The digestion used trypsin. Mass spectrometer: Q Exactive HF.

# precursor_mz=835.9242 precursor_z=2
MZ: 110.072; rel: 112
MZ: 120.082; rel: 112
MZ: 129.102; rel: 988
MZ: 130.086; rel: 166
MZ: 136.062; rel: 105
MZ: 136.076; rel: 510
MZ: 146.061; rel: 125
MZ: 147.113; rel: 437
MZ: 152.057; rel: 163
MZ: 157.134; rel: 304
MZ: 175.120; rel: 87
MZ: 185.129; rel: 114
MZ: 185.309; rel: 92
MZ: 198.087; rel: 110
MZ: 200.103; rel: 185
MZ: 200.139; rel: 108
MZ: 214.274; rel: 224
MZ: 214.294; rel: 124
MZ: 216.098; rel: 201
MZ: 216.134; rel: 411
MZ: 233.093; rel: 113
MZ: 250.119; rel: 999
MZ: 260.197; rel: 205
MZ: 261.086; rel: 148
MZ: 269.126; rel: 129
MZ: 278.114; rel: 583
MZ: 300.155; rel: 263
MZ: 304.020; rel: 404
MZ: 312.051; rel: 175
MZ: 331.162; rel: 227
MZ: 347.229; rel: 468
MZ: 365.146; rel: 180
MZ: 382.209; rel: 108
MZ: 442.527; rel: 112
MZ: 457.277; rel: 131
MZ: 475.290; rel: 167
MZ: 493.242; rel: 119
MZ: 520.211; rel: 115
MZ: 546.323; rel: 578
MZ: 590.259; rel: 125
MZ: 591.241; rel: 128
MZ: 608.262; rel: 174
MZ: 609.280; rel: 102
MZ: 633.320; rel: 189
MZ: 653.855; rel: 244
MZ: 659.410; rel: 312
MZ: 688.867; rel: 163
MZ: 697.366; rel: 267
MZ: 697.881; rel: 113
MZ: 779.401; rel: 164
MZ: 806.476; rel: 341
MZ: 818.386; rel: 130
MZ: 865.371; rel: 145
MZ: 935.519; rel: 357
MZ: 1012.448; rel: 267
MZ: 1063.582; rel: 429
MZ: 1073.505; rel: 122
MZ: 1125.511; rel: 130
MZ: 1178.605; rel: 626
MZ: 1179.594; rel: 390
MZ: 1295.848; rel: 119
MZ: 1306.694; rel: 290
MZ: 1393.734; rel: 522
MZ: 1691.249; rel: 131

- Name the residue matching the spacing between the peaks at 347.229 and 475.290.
  Measured gap 128.061 versus residue mass 128.059: a match to glutamine (Q).

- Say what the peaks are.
  147.11 [y1 +K]; 260.20 [y2 +I]; 347.23 [y3 +S]; 475.29 [y4 +Q]; 546.32 [y5 +A]; 659.41 [y6 +I]; 806.48 [y7 +F]; 935.52 [y8 +E]; 1063.58 [y9 +Q]; 1178.61 [y10 +D]; 1306.69 [y11 +K]; 653.86 [y11(2+)]; 1393.73 [y12 +S]; 697.37 [y12(2+)]; 278.11 [b2 +NY]; 365.15 [b3 +S]; 493.24 [b4 +K]; 608.26 [b5 +D]; 865.37 [b7 +QE]; 1012.45 [b8 +F]; 1125.51 [b9 +I]; 129.10 [y1-H2O]; 130.09 [y1-NH3]; 457.28 [y4-H2O]; 688.87 [y12-NH3(2+)]; 261.09 [b2-NH3]; 590.26 [b5-H2O]; 591.24 [b5-NH3]; 250.12 [a2]; 157.13 [internal IA-CO]; 185.13 [internal IA]; 198.09 [internal QS-H2O]; 200.10 [internal AQ]; 216.10 [internal QS]; 216.13 [internal SK]; 331.16 [internal SKD]; 120.08 [imm(F)]; 136.08 [imm(Y)]

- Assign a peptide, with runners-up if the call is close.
  NYSKDQEFIAQSIK
Confidence: 99%

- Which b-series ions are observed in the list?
  b2, b3, b4, b5, b7, b8 and b9.

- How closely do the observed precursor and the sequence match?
  The computed m/z is 835.9229; the error is therefore +1.6 ppm.

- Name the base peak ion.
  The peak at m/z 250.119 is a2: the first 2 residues (NY), charge 1+, minus CO.

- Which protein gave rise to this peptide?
  Outer membrane assembly lipoprotein YfiO (yfiO, A0ABN0BCL8), residues 120 to 133 (other genes whose proteins hold it: 1).